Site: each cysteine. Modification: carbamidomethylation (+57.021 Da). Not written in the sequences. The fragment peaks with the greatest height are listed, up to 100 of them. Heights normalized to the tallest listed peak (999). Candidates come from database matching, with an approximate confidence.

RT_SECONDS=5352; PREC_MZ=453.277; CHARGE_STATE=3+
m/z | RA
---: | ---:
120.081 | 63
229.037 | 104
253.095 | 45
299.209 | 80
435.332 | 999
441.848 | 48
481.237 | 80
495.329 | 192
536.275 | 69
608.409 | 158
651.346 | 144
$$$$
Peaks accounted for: 481.237 (y4+) | 651.346 (y6+) | 299.209 (b3+) | 495.329 (b5+) | 608.409 (b6+)
ID: KGIPVLVGLLDHP
Confidence: strong
Other candidates: none
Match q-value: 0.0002; From protein: Catenin delta-1 (CTNND1, O60716); Position in protein: 408-420; Taxon: Homo sapiens; Neutral mass: 1356.809 Da; Order not shown by the fragments: K1-I3, P4-V5, G8-L9, L10-P13

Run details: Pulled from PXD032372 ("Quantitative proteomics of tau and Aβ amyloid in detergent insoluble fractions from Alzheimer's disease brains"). The biological source of the sample is Homo sapiens. Sample details: material: frontal cortex; clinical group: Alzheimer's disease. The sample was digested using Lys-N. Mass spectrometer: Orbitrap Eclipse. Fragmentation method: HCD.